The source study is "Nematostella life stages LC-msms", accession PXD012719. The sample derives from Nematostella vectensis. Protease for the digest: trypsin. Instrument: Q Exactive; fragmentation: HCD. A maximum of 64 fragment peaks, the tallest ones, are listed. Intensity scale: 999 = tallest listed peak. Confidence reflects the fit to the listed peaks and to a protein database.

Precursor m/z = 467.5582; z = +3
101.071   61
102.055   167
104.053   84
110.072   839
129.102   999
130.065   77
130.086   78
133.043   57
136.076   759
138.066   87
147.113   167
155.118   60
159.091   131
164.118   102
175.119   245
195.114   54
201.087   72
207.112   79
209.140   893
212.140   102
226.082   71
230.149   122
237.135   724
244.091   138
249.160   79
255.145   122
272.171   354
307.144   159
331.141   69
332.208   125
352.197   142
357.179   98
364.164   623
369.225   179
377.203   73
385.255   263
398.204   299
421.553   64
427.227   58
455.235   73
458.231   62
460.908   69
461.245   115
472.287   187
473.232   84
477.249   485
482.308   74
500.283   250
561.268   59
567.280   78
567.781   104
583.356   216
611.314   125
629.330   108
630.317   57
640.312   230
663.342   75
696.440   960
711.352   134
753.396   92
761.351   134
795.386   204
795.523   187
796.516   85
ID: MKETAEAYLGC(cam)K
Assignment confidence: 0.99
PTMs: carbamidomethylation on C11 | Formula: C59H97N15O20S2 | Precursor mass error: +3.7 ppm | Bond coverage: 7 of 11 | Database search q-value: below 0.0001 | Species: Nematostella vectensis | Stretches of unproven order: M1-A5
Peaks accounted for: y1 (147.113); y2 (307.144); y3 (364.164); y4 (477.249); y5 (640.312); y6 (711.352); b5 (561.268); b7 (761.351); y1-H2O (129.102); y1-NH3 (130.086); LGC(cam) internal (331.141); immonium E (102.055); immonium M (104.053); immonium C(cam) (133.043); immonium Y (136.076)